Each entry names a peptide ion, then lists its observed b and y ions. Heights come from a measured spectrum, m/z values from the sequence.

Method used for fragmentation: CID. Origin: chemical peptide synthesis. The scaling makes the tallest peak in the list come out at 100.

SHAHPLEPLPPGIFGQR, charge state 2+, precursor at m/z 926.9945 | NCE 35
296.14 7% "b3" | 303.18 1% "y2" | 360.20 3% "y3" | 433.19 29% "b4" | 435.22 1% "b8^2" | 436.24 3% "y8^2" |
492.78 1% "y9^2" | 507.27 4% "y4" | 530.25 2% "b5" | 540.29 1% "b10^2" | 541.31 1% "y10^2" | 617.32 1% "b12^2" |
620.35 4% "y5" | 643.33 9% "b6" | 662.37 1% "y12^2" | 673.86 2% "b13^2" | 677.37 5% "y6" | 710.90 5% "y13^2" |
747.40 1% "b14^2" | 772.37 50% "b7" | 774.43 7% "y7" | 779.43 18% "y14^2" | 814.95 19% "y15^2" | 869.43 4% "b8" |
871.48 57% "y8" | 883.48 11% "y16^2" | 982.51 31% "b9" | 984.56 6% "y9" | 1079.56 3% "b10" | 1081.62 83% "y10" |
1176.62 1% "b11" | 1210.66 14% "y11" | 1233.64 1% "b12" | 1323.74 9% "y12" | 1346.72 3% "b13" | 1420.79 100% "y13" |
1493.79 2% "b14" | 1550.81 1% "b15" | 1557.85 3% "y14" | 1678.87 3% "b16"

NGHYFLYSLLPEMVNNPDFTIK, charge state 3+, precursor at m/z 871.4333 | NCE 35
260.20 1% "y2" | 309.13 1% "b3" | 310.13 9% "b5^2" | 312.17 1% "y5^2" | 361.24 8% "y3" | 417.72 1% "y7^2" |
448.21 1% "b7^2" | 472.19 2% "b4" | 474.74 1% "y8^2" | 508.31 3% "y4" | 524.28 1% "y9^2" | 548.27 14% "b9^2" |
589.80 1% "y10^2" | 604.81 21% "b10^2" | 619.26 2% "b5" | 653.33 1% "b11^2" | 654.32 3% "y11^2" | 702.85 100% "y12^2" |
717.86 5% "b12^2" | 720.39 28% "y6" | 732.35 2% "b6" | 783.38 14% "b13^2" | 815.93 1% "y14^2" | 832.91 25% "b14^2" |
834.44 21% "y7" | 859.45 10% "y15^2" | 889.93 4% "b15^2" | 895.41 7% "b7" | 940.98 1% "y16^2" | 946.95 29% "b16^2" |
948.48 34% "y8" | 982.44 5% "b8" | 995.48 1% "b17^2" | 1047.55 15% "y9" | 1095.53 10% "b9" | 1126.53 27% "b19^2" |
1177.05 11% "b20^2" | 1178.59 5% "y10" | 1208.61 57% "b10" | 1233.59 43% "b21^2" | 1307.63 2% "y11" | 1404.68 35% "y12" |
1434.71 1% "b12" | 1517.77 1% "y13" | 1565.75 1% "b13" | 1664.81 1% "b14" | 1892.90 1% "b16"

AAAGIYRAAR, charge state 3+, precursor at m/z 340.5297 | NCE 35
143.08 8% "b2" | 175.12 1% "y1" | 214.12 2% "b3" | 237.15 1% "y4^2" | 246.16 1% "y2" | 271.14 1% "b4" |
317.19 1% "y3" | 318.68 2% "y5^2" | 352.20 1% "b7^2" | 375.22 1% "y6^2" | 384.22 1% "b5" | 403.74 10% "y7^2" |
439.25 100% "y8^2" | 473.29 1% "y4" | 474.77 7% "y9^2" | 547.29 1% "b6" | 703.39 1% "b7"

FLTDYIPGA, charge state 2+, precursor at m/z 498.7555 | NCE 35
147.08 1% "y2" | 244.13 3% "y3" | 261.16 24% "b2" | 357.21 3% "y4" | 362.21 2% "b3" | 477.23 17% "b4" |
520.28 1% "y5" | 635.30 6% "y6" | 640.30 3% "b5" | 736.35 100% "y7" | 753.38 3% "b6" | 849.44 2% "y8" |
850.43 5% "b7" | 907.46 3% "b8"

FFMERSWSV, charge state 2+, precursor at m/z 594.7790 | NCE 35
205.12 18% "y2" | 295.14 36% "b2" | 356.17 1% "b5^2" | 382.19 1% "y6^2" | 391.20 4% "y3" | 426.18 5% "b3" |
447.71 9% "y7^2" | 478.23 7% "y4" | 492.72 7% "b7^2" | 521.24 7% "y8^2" | 536.24 52% "b8^2" | 555.23 6% "b4" |
634.33 11% "y5" | 711.33 13% "b5" | 763.37 25% "y6" | 798.36 15% "b6" | 894.41 100% "y7" | 984.44 65% "b7" |
1041.48 5% "y8" | 1071.47 10% "b8"

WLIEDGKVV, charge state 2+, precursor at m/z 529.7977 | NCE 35
217.15 2% "y2" | 259.15 1% "y5^2" | 300.17 35% "b2" | 345.25 2% "y3" | 380.22 2% "y7^2" | 402.27 5% "y4" |
413.25 100% "b3" | 421.72 4% "b7^2" | 436.76 1% "y8^2" | 471.26 30% "b8^2" | 517.30 5% "y5" | 542.30 2% "b4" |
646.34 16% "y6" | 657.32 3% "b5" | 714.35 1% "b6" | 759.42 49% "y7" | 842.44 9% "b7" | 872.51 2% "y8" |
941.51 13% "b8"

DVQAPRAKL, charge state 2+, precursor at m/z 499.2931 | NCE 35
215.10 23% "b2" | 244.17 1% "y4^2" | 260.20 2% "y2" | 292.70 1% "y5^2" | 328.22 3% "y6^2" | 331.23 2% "y3" |
334.18 1% "b6^2" | 343.16 36% "b3" | 392.25 45% "y7^2" | 414.20 23% "b4" | 433.75 8% "b8^2" | 441.78 58% "y8^2" |
487.34 4% "y4" | 511.25 1% "b5" | 584.39 100% "y5" | 655.42 92% "y6" | 667.35 3% "b6" | 738.39 5% "b7" |
783.48 44% "y7" | 866.48 6% "b8" | 882.55 1% "y8"

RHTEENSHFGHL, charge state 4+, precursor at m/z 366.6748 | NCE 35
132.10 13% "y1" | 132.41 13% "b3^3" | 135.08 1% "y2^2" | 147.59 10% "b2^2" | 175.42 1% "b4^3" | 198.11 6% "b3^2" |
204.11 1% "y5^3" | 218.44 1% "b5^3" | 233.12 1% "y6^3" | 237.13 2% "y4^2" | 256.45 1% "b6^3" | 262.63 6% "b4^2" |
269.16 7% "y2" | 271.13 1% "y7^3" | 285.46 1% "b7^3" | 294.17 37% "b2" | 305.66 7% "y5^2" | 314.15 1% "y8^3" |
326.18 11% "y3" | 327.15 20% "b5^2" | 331.15 19% "b8^3" | 349.17 9% "y6^2" | 357.16 2% "y9^3" | 380.17 2% "b9^3" |
384.18 4% "b6^2" | 390.84 32% "y10^3" | 395.21 2% "b3" | 399.18 2% "b10^3" | 406.20 6% "y7^2" | 427.69 7% "b7^2" |
444.87 100% "b11^3" | 470.72 19% "y8^2" | 473.25 39% "y4" | 496.22 6% "b8^2" | 524.26 2% "b4" | 535.24 18% "y9^2" |
569.75 2% "b9^2" | 585.76 7% "y10^2" | 598.27 6% "b10^2" | 610.31 2% "y5" | 653.30 2% "b5" | 654.29 1% "y11^2" |
697.34 1% "y6" | 767.34 1% "b6" | 811.38 1% "y7" | 854.38 1% "b7" | 940.43 1% "y8" | 1069.47 1% "y9"

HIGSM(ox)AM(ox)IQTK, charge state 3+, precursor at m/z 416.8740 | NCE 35
126.08 1% "b2^2" | 147.11 17% "y1" | 198.11 6% "b4^2" | 245.16 5% "y4^2" | 248.16 24% "y2" | 251.15 8% "b2" |
271.62 29% "b5^2" | 307.14 32% "b6^2" | 308.17 10% "b3" | 318.67 23% "y5^2" | 354.19 46% "y6^2" | 376.22 39% "y3" |
380.66 99% "b7^2" | 427.71 6% "y7^2" | 437.20 30% "b8^2" | 471.23 6% "y8^2" | 489.30 100% "y4" | 499.74 14% "y9^2" |
501.23 22% "b9^2" | 542.24 67% "b5" | 551.75 76% "b10^2" | 556.28 4% "y10^2" | 613.28 42% "b6" | 636.34 42% "y5" |
707.38 38% "y6" | 760.31 21% "b7" | 873.40 5% "b8" | 998.46 1% "y9" | 1001.45 1% "b9"

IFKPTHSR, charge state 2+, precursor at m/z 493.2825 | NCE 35
175.12 6% "y1" | 250.63 1% "y4^2" | 261.16 9% "b2" | 262.15 8% "y2" | 294.18 1% "b5^2" | 299.16 2% "y5^2" |
363.21 48% "y6^2" | 389.25 3% "b3" | 399.21 4% "y3" | 406.23 2% "b7^2" | 436.74 20% "y7^2" | 486.31 7% "b4" |
500.26 3% "y4" | 587.36 2% "b5" | 597.31 100% "y5" | 724.41 5% "b6" | 725.41 17% "y6" | 811.45 4% "b7" |
872.47 3% "y7"

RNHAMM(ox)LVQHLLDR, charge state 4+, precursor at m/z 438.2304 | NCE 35
136.08 3% "b2^2" | 175.12 19% "y1" | 202.12 1% "y3^2" | 204.61 14% "b3^2" | 240.13 29% "b4^2" | 253.11 3% "b6^3" |
258.66 4% "y4^2" | 261.15 3% "y6^3" | 271.15 5% "b2" | 290.15 7% "y2" | 294.17 1% "y7^3" | 305.65 17% "b5^2" |
327.19 24% "y5^2" | 366.52 4% "b9^3" | 379.17 37% "b6^2" | 391.22 17% "y6^2" | 403.23 100% "y3" | 408.21 45% "b3" |
412.20 65% "b10^3" | 424.56 17% "y10^3" | 440.75 2% "y7^2" | 448.24 9% "y11^3" | 449.90 9% "b11^3" | 479.25 24% "b4" |
485.24 22% "b8^2" | 487.59 3% "b12^3" | 493.92 13% "y12^3" | 497.30 19% "y8^2" | 516.31 44% "y4" | 525.93 28% "b13^3" |
549.27 50% "b9^2" | 570.81 57% "y9^2" | 610.29 8% "b5" | 617.80 27% "b10^2" | 636.33 18% "y10^2" | 653.37 15% "y5" |
671.85 6% "y11^2" | 674.34 3% "b11^2" | 740.38 1% "y12^2" | 757.32 2% "b6" | 781.43 7% "y6" | 788.40 1% "b13^2" |
797.40 1% "y13^2" | 870.41 1% "b7" | 880.50 2% "y7" | 969.48 2% "b8" | 993.58 1% "y8" | 1097.53 2% "b9"